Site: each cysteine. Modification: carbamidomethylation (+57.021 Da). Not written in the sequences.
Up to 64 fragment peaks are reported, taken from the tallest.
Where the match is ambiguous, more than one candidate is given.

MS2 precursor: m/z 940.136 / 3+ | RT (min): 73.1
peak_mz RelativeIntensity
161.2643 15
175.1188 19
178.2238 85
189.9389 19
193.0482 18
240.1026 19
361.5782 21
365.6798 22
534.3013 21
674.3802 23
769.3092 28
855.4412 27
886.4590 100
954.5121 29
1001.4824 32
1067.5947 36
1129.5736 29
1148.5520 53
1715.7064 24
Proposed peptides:
1. IPLDIDTSLVSDGTATAFDPDSLVAER [90%]
Formula: C122H196N30O46; Calculated mass: 2817.3920 Da; Cleavages seen: 7 of 26; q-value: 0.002; Taxon: Mycolicibacterium smegmatis; Observed mass: 2817.386 Da
Interpreted peaks: {"y1": 175.1188, "y6": 674.3802, "y8": 886.4590, "y9": 1001.4824, "y10": 1148.5520, "b8": 855.4412, "b10": 1067.5947}

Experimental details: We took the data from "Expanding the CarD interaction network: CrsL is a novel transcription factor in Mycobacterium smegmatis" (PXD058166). This sample is of Mycolicibacterium smegmatis origin. Conditions of this sample: material: cells; genotype: CarD-FLAG; treatment: anhydrotetracycline induction; dose: 1 ng/mL anhydrotetracycline; time: exponential phase (6 h); medium: Middlebrook 7H9 with 0.2% glycerol and 0.05% Tween 80; extract: anti-FLAG immunoprecipitation eluate. The digestion used trypsin. These are HCD spectra acquired on Orbitrap Fusion Lumos.